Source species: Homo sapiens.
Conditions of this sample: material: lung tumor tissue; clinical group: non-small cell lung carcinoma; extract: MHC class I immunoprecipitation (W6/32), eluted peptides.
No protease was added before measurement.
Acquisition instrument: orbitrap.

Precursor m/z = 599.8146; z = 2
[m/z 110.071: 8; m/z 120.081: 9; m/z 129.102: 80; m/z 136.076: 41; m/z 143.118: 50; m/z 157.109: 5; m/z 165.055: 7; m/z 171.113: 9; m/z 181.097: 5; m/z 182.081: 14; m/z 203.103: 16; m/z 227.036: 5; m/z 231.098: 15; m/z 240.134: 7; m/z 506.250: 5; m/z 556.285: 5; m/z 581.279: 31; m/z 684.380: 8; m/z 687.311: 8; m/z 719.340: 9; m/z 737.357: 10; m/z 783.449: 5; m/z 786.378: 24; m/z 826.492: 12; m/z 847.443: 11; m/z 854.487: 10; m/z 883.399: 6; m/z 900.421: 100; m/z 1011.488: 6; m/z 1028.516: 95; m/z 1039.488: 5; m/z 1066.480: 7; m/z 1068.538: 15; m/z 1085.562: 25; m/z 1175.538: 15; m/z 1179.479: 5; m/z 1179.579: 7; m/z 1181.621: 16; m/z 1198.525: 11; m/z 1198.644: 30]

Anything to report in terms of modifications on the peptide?
No, none.

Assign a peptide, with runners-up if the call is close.
AVKNVRGEYY
Conf.: very strong

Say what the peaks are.
mz,ion
136.076,imm(Y)
143.118,a2
171.113,b2
182.081,y1
506.250,y8-NH3^2+
687.311,y5
786.378,y6
826.492,a8
854.487,b8
883.399,y7-NH3
900.421,y7
1011.488,y8-NH3
1028.516,y8

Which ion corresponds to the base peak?
Ion: y7. m/z: 900.421. Corresponds to the last 7 residues (NVRGEYY), charge 1+.

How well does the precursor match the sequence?
The m/z should be 599.8144 in theory, so the error is +0.4 ppm.

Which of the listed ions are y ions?
y1, y5, y6, y7 and y8.

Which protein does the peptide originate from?
Papilin (PAPLN, O95428), residues 224 to 233.